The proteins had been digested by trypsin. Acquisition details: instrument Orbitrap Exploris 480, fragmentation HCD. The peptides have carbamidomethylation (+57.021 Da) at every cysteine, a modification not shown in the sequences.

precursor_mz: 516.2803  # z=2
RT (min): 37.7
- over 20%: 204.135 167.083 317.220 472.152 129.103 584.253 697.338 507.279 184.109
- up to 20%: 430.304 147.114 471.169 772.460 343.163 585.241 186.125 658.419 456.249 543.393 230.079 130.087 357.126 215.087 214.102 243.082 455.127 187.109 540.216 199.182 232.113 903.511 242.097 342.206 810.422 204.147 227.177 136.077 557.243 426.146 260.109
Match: QMNDLIIGK 99%
Chemical formula: C44H78N12O14S
Bonds covered: 8 of 8
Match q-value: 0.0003
Specificity: one end was not made by the enzyme
Order not shown by the fragments: none
Fragment assignments: 147.114 (y_1) | 204.135 (y_2) | 317.220 (y_3) | 430.304 (y_4) | 543.393 (y_5) | 658.419 (y_6) | 772.460 (y_7) | 903.511 (y_8) | 260.109 (b_2) | 129.103 (y_1-H2O) | 130.087 (y_1-NH3) | 186.125 (y_2-H2O) | 187.109 (y_2-NH3) | 242.097 (b_2-H2O) | 243.082 (b_2-NH3) | 357.126 (b_3-NH3) | 471.169 (b_4-H2O) | 472.152 (b_4-NH3) | 584.253 (b_5-H2O) | 585.241 (b_5-NH3) | 697.338 (b_6-H2O) | 810.422 (b_7-H2O) | 232.113 (a_2) | 507.279 (prec-H2O 2+) | 199.182 (int LI-CO) | 227.177 (int LI) | 230.079 (int ND) | 342.206 (int DLI) | 343.163 (int NDL) | 456.249 (int NDLI)